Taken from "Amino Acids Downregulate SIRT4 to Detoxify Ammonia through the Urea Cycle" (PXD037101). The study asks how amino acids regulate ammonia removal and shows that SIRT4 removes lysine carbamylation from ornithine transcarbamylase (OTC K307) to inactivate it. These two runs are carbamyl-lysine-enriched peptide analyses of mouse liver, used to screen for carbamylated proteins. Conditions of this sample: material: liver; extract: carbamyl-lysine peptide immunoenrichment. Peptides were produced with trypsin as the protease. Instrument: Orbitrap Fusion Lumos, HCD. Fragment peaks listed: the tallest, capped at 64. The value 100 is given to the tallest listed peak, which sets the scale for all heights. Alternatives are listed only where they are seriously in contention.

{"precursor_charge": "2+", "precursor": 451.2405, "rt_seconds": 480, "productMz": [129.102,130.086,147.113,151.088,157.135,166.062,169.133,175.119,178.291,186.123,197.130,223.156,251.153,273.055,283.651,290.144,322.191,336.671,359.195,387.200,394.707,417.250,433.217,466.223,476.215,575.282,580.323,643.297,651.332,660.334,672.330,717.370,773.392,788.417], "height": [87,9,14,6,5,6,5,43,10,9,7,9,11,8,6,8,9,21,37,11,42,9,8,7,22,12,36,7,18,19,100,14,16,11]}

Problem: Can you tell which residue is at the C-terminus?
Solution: That is arginine (R).

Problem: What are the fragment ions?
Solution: 672.330 (y6) | 175.119 (y1) | 476.215 (y4) | 336.671 (y6 2+) | 773.392 (y7) | 575.282 (y5) | 387.200 (y7 2+) | 290.144 (y2)

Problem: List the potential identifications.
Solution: KTPVGEDR 0.99